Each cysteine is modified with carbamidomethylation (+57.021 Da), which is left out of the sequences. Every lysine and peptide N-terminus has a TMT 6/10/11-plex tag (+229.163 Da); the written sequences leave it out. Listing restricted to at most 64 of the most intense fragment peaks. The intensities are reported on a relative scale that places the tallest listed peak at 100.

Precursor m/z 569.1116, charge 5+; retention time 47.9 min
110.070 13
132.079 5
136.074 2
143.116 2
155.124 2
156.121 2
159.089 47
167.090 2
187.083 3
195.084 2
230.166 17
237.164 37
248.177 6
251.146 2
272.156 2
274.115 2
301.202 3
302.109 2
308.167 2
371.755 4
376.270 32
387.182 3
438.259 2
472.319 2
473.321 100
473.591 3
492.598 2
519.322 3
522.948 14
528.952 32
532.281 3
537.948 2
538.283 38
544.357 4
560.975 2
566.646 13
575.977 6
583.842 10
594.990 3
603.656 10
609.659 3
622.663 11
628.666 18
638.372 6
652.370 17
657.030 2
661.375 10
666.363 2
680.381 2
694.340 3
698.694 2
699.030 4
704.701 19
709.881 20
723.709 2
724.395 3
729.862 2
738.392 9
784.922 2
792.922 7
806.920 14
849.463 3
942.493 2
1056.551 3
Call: AHELKEHN[+0.9840]GHITGIDWAPK - 99%
Formula: C120[13C]12H204N31[15N]3O35
Precursor error: -11.4 ppm
Matched intensity: 73%
Cleavages seen: 17 of 18
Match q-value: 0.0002
Observed mass: 2840.522 Da
Order taken from the database: E3-L4
Labelled peaks: 110.070 imm(H), 159.089 imm(W), 167.090 internal GH-28, 195.084 internal GH, 230.166 tag ion, 237.164 y2^2, 251.146 internal HI, 272.156 internal ITG, 274.115 internal DW-28, 301.202 b1, 302.109 internal DW, 308.167 internal GHI, 376.270 y1, 387.182 internal TGID, 438.259 b2, 473.321 y2, 473.591 b8^3, 492.598 b9^3, 519.322 b5^2, 538.283 b10^3, 544.357 y3, 575.977 b11^3, 583.842 b6^2, 609.659 b12^3, 628.666 b13^3, 652.370 b7^2, 666.363 b14^3, 680.381 b4, 704.701 b15^3, 709.881 b8^2, 738.392 b9^2, 806.920 b10^2, 942.493 b13^2, 1056.551 b15^2

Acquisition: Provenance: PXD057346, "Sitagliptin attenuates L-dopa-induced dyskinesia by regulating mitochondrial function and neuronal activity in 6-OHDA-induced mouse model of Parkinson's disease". Sample from Mus musculus. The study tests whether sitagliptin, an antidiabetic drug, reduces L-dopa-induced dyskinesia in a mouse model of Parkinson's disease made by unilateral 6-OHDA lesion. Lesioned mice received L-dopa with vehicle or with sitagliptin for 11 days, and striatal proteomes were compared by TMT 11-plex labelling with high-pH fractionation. Conditions of this sample: run type: fraction series; material: striatum; mixed conditions: vehicle + L-dopa and sitagliptin + L-dopa; fraction: fraction 01. Digestion enzyme: trypsin. How were the spectra acquired? On Orbitrap Exploris 240, using HCD.